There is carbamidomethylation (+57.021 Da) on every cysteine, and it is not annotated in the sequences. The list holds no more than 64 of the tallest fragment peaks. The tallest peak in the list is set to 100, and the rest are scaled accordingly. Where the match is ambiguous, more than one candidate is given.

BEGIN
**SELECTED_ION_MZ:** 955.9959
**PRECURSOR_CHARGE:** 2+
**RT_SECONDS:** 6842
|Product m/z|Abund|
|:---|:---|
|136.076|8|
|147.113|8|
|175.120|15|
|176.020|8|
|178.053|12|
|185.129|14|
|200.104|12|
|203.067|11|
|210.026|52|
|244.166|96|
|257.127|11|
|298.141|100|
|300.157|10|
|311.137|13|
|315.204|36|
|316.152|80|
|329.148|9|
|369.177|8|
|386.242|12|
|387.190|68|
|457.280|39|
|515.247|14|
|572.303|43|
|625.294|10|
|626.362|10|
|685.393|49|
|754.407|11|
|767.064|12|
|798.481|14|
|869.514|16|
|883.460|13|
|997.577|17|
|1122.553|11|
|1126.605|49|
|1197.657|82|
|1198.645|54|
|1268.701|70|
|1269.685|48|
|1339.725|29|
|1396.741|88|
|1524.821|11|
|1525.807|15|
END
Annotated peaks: {"147.113": "y1", "244.166": "y2", "315.204": "y3", "386.242": "y4", "457.280": "y5", "572.303": "y6", "685.393": "y7", "798.481": "y8", "869.514": "y9", "997.577": "y10", "1126.605": "y11", "1197.657": "y12", "1268.701": "y13", "1339.725": "y14", "1396.741": "y15", "1524.821": "y16", "203.067": "b2", "316.152": "b3", "387.190": "b4", "515.247": "b5", "754.407": "y16-NH3++", "298.141": "b3-H2O", "369.177": "b4-H2O", "625.294": "b7-H2O", "185.129": "int. LA", "200.104": "int. AQ", "257.127": "int. AQG", "300.157": "int. IDA", "311.137": "int. AEQ-H2O", "329.148": "int. AEQ"}
Candidates, best first: {"DSLAQGAAAEQAIIDAAAPK": "99%"}
Mods: none | Molecular formula: C81H135N23O30 | Share of listed intensity explained: 80% | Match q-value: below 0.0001 | Observed mass: 1909.977 Da | Residues the ladder does not order: D1-S2

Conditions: The protease here was trypsin. The instrument in this experiment was Q Exactive.